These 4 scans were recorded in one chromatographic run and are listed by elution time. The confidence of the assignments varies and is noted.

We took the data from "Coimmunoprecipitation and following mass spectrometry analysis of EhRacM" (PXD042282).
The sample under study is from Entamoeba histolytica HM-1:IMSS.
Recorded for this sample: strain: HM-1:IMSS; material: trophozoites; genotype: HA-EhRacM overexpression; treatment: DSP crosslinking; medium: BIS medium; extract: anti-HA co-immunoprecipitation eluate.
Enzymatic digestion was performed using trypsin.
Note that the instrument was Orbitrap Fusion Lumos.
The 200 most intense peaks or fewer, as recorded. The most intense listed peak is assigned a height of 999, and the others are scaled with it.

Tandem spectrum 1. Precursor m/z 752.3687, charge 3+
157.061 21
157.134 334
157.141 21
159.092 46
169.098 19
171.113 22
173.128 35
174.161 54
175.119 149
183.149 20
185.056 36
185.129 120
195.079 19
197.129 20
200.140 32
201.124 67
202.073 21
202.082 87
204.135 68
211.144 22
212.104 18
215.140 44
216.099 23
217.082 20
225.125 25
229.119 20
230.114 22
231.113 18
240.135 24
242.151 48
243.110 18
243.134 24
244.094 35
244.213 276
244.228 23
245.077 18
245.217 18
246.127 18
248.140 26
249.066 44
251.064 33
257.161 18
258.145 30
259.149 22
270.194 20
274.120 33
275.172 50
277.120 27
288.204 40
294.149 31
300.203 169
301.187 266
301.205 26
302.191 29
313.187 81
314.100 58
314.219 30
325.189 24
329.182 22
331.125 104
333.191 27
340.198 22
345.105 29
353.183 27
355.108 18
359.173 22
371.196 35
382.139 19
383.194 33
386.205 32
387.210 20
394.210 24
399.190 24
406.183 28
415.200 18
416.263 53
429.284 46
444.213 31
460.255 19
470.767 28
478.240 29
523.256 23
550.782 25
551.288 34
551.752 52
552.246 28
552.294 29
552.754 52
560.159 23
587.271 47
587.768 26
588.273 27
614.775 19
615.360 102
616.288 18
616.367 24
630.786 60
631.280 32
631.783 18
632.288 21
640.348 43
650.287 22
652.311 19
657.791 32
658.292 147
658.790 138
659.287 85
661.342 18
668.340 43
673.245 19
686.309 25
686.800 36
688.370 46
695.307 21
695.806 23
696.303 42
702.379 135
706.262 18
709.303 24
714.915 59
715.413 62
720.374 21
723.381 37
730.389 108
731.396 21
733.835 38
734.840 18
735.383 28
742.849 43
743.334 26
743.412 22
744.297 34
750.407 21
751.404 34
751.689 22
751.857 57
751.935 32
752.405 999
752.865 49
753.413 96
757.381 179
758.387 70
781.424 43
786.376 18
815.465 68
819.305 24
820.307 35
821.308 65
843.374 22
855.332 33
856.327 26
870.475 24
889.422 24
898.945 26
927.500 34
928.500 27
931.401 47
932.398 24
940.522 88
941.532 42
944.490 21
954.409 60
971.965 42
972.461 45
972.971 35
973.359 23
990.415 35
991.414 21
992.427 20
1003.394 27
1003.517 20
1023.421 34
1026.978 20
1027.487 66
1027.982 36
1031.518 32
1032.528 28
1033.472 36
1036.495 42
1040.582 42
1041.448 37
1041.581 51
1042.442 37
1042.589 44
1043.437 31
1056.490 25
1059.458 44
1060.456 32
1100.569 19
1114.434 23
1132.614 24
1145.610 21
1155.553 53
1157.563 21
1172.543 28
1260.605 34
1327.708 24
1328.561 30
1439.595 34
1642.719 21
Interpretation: AIQFSDEHGAVC[Carbamidomethyl]PLN[Deamidated]WKPGK, secure
Annotated peaks: 157.134 a2 | 159.092 immonium W | 185.129 b2 | 204.135 y2 | 301.187 y3 | 302.191 y3 iso1 | 313.187 b3 | 382.139 int(DEH) | 415.200 int(LN[Deamidated]W) | 429.284 y4 | 460.255 b4 | 470.767 y8(2+) | 550.782 y9(2+) | 551.288 y9(2+) iso1 | 615.360 y5 | 616.367 y5 iso1 | 640.348 int(PLN[Deamidated]WK) | 658.292 b12(2+) | 658.790 b12(2+) iso1 | 659.287 b12(2+) iso2 | 730.389 y6 | 731.396 y6 iso1 | 889.422 y16-18(2+) | 940.522 y8 | 941.532 y8 iso1 | 971.965 y17(2+) | 972.461 y17(2+) iso1 | 972.971 y17(2+) iso2 | 1026.978 y18-18(2+) | 1027.487 y18-17(2+) | 1027.982 y18-17(2+) iso1 | 1056.490 b10 | 1100.569 y9 | 1155.553 b11

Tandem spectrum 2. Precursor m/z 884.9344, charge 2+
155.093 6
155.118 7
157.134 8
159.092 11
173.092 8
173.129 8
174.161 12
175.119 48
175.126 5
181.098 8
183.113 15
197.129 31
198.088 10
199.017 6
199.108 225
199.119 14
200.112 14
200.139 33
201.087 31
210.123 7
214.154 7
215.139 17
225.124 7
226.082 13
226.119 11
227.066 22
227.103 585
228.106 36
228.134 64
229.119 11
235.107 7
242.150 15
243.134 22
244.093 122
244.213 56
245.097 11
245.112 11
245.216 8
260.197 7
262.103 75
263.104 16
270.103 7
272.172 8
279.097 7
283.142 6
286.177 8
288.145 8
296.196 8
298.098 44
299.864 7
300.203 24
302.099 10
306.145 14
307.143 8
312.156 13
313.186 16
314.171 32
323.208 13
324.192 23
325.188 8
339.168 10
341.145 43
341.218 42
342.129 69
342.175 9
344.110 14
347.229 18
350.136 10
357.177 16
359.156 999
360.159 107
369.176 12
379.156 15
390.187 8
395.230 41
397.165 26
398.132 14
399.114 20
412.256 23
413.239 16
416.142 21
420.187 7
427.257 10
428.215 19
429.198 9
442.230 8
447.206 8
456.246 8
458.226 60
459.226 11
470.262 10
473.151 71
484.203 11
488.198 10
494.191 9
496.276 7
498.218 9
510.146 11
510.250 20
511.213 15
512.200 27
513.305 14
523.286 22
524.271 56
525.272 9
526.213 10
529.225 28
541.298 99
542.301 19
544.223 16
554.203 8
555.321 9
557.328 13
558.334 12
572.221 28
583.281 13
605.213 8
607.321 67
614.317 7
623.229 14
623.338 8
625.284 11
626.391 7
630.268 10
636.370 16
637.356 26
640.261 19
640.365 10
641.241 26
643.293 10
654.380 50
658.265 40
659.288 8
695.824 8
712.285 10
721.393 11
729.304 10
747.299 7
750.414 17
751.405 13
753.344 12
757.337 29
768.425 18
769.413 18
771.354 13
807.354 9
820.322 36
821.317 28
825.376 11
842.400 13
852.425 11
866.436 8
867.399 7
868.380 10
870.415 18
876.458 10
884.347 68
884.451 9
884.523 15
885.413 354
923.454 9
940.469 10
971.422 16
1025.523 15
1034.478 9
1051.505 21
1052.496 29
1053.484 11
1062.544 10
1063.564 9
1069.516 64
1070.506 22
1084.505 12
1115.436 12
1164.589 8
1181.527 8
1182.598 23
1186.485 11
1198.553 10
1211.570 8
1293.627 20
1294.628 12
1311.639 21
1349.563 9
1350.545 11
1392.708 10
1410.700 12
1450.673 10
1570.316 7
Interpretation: QVIAEINN[Deamidated]GEIEVPEN, secure
Annotated peaks: 173.092 int(AE-28) | 197.129 int(VP) | 199.108 int(PE-28) | 200.112 int(PE-28) iso1 | 200.139 a2 | 201.087 int(AE) | 210.123 b2-18 | 215.139 int(EI-28) | 225.124 int(EI-18) | 227.103 int(PE) | 228.106 int(PE) iso1 | 228.134 b2 | 229.119 int(EV) | 243.134 int(EI) | 244.093 y2-18 | 245.097 y2-18 iso1 | 262.103 y2 | 263.104 y2 iso1 | 302.099 int(N[Deamidated]GE) | 314.171 int(IAE) | 323.208 b3-18 | 324.192 b3-17 | 339.168 int(EIN-18) | 341.145 y3-18 | 341.218 b3 | 342.129 y3-17 | 357.177 int(EIN) | 359.156 y3 | 360.159 y3 iso1 | 395.230 b4-17 | 412.256 b4 | 413.239 int(VIAE) | 416.142 int(NN[Deamidated]GE) | 427.257 int(IAEI) | 428.215 int(AEIN) | 429.198 int(GEIE) | 458.226 y4 | 459.226 y4 iso1 | 513.305 a5 | 523.286 b5-18 | 524.271 b5-17 | 525.272 b5-17 iso1 | 541.298 b5 | 542.301 b5 iso1 | 626.391 a6 | 636.370 b6-18 | 637.356 b6-17 | 654.380 b6 | 750.414 b7-18 | 751.405 b7-17 | 768.425 b7 | 923.454 b9-17 | 940.469 b9 | 1051.505 b10-18 | 1052.496 b10-17 | 1069.516 b10 | 1164.589 b11-18 | 1182.598 b11 | 1293.627 b12-18 | 1294.628 b12-18 iso1 | 1311.639 b12 | 1392.708 b13-18 | 1410.700 b13

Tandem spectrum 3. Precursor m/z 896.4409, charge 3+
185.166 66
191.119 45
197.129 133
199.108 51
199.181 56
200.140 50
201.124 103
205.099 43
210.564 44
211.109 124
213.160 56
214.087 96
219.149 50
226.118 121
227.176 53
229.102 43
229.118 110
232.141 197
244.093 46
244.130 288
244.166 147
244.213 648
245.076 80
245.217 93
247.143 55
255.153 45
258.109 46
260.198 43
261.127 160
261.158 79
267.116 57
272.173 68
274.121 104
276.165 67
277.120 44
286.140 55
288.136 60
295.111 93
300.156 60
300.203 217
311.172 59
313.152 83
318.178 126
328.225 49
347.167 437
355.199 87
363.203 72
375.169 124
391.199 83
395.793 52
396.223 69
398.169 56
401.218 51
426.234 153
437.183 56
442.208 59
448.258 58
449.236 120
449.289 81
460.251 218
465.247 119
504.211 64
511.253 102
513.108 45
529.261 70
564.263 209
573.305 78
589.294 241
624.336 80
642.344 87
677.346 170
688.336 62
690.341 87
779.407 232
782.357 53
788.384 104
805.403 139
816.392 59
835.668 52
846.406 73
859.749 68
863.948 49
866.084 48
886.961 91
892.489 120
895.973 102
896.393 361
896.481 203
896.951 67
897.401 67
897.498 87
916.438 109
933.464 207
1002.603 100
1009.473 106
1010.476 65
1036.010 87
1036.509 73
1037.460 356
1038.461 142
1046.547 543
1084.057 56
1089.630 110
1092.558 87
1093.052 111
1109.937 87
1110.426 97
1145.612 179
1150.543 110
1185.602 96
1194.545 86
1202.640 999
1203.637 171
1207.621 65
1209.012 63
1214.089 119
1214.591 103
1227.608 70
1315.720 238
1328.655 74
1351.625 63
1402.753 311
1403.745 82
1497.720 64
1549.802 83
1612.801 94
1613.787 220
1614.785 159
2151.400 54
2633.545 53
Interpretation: IM[Oxidation]NELNTNKPSTSN[Deamidated]SFISNLFGNK, favoured
Annotated peaks: 197.129 b2-64 | 244.130 y2-17 | 261.127 b2 | 261.158 y2 | 311.172 b3-64 | 318.178 y3 | 375.169 b3 | 465.247 y4 | 504.211 b4 | 529.261 b9-17(2+) | 779.407 y7 | 892.489 y8 | 1036.010 y19(2+) | 1036.509 y19(2+) iso1 | 1092.558 y20(2+) | 1093.052 y20(2+) iso1 | 1214.089 b22(2+) | 1214.591 b22(2+) iso1 | 1328.655 y12 | 1497.720 b14-64 | 1613.787 y15 | 1614.785 y15 iso1

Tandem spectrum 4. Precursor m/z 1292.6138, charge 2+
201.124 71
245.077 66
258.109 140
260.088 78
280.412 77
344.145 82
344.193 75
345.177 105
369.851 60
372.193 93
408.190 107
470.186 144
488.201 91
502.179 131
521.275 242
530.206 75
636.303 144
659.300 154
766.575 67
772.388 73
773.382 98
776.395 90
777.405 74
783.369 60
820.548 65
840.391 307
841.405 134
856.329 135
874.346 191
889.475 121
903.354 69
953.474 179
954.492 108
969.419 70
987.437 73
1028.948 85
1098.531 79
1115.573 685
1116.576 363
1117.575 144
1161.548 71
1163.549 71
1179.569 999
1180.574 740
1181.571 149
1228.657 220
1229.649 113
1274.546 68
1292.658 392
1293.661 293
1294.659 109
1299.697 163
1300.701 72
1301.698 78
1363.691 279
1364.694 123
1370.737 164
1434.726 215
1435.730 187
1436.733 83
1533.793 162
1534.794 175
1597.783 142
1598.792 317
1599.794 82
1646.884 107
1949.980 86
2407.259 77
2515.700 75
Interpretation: SGN[Deamidated]LDEQEIYAALPELGFDLNM[Oxidation]K, probable
Annotated peaks: 245.077 int(DE) | 258.109 int(EQ) | 260.088 b3 | 344.145 int(N[Deamidated]LD) | 344.193 y3-64 | 408.190 y3 | 470.186 b5-18 | 488.201 b5 | 502.179 int(DEQE) | 521.275 y4 | 636.303 y5 | 659.300 int(PELGFD) | 776.395 y7-64 | 783.369 y6 | 840.391 y7 | 856.329 b8-18 | 874.346 b8 | 889.475 y8-64 | 953.474 y8 | 969.419 b9-18 | 1115.573 y10-64 | 1116.576 y10-64 iso1 | 1117.575 y10-64 iso2 | 1161.548 y10-18 | 1179.569 y10 | 1180.574 y10 iso1 | 1181.571 y10 iso2 | 1228.657 y11-64 | 1274.546 b12-18 | 1299.697 y12-64 | 1300.701 y12-64 iso1 | 1301.698 y12-64 iso2 | 1363.691 y12 | 1364.694 y12 iso1 | 1370.737 y13-64 | 1434.726 y13 | 1435.730 y13 iso1 | 1436.733 y13 iso2 | 1533.793 y14-64 | 1534.794 y14-64 iso1 | 1597.783 y14 | 1646.884 y15-64 | 1949.980 y17-18